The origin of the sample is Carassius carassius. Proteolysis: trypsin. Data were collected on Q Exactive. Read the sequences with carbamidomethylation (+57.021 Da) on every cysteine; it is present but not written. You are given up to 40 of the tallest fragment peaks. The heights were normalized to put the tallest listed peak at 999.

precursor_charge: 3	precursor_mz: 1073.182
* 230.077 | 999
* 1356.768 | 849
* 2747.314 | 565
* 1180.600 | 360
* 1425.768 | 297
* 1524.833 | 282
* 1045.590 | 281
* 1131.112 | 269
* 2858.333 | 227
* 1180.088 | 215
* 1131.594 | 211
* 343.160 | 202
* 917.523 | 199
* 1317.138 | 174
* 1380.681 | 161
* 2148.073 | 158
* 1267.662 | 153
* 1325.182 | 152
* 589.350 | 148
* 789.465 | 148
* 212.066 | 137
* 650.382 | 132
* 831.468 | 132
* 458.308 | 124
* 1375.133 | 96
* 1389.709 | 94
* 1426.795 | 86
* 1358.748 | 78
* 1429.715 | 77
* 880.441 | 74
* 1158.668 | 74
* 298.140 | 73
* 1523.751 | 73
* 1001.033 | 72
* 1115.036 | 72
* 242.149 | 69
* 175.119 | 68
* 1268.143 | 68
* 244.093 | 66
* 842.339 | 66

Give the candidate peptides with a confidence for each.
  DNIQDCIIEEEVHVS[+79.9663]PTLQQSIMGILR (98%)

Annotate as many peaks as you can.
175.119 = y1 | 212.066 = b2-18 | 230.077 = b2 | 242.149 = int. IQ | 244.093 = int. QD | 343.160 = b3 | 458.308 = y4 | 589.350 = y5 | 789.465 = y7 | 831.468 = y15-98^2 | 842.339 = b7-17 | 880.441 = y15^2 | 917.523 = y8 | 1045.590 = y9 | 1115.036 = y19-17^2 | 1158.668 = y10 | 1180.088 = y20^2 | 1267.662 = y22-98^2 | 1325.182 = y23-98^2 | 1356.768 = y12 | 1523.751 = y13 | 2747.314 = y23 | 2858.333 = y24-17

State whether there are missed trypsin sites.
It has none.

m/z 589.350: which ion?
At m/z 589.350: y5, corresponding to the last 5 residues (MGILR), charge 1+.

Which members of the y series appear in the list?
y1, y4, y5, y7, y8, y9, y10, y12, y13, y15, y20 and y23.

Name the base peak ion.
Ion b2 is the peak at m/z 230.077: the first 2 residues (DN), charge 1+.